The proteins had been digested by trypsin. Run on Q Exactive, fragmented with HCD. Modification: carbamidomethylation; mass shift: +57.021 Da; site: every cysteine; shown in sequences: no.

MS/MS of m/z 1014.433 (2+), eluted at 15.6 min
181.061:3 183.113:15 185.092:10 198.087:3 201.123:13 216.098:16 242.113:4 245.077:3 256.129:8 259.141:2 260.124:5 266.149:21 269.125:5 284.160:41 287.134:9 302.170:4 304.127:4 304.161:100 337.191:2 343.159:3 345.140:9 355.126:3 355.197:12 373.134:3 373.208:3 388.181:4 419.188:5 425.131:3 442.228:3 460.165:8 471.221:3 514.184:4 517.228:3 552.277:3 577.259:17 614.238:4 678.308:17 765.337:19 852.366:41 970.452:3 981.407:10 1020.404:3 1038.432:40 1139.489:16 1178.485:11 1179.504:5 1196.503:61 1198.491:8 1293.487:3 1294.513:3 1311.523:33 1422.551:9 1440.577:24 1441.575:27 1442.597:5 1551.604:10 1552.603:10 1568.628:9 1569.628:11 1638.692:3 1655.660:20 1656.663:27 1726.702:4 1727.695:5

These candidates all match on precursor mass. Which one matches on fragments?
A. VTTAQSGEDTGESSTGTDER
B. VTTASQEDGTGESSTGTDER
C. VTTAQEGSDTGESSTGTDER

Option: B; peptide: VTTASQEDGTGESSTGTDER. Looking at matched b and y ions, we get 15 for A, 18 for B and 14 for C.

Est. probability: 99%
Labelled peaks:
304.161  y2
1196.503  y12
284.160  b3-18
852.366  y8
1038.432  y10
1311.523  y13
1441.575  y14 iso1
1656.663  y16 iso1
1440.577  y14
1655.660  y16
765.337  y7
678.308  y6
577.259  y5
216.098  internal SQ
1139.489  y11
183.113  b2-18
201.123  b2
355.197  b4-18
1178.485  y12-18
1569.628  y15 iso1
1552.603  y15-17 iso1
981.407  y9
1551.604  y15-17
1568.628  y15
1422.551  y14-18
287.134  y2-17
345.140  internal SQE
460.165  internal SQED
1727.695  y17 iso1
419.188  y3
260.124  internal TAS
242.113  internal TAS-18
302.170  b3
1726.702  y17
388.181  internal TASQ
355.126  internal QED-18
373.208  b4
1294.513  y13-17
442.228  b5-18
245.077  internal ED
198.087  internal SQ-18
373.134  internal QED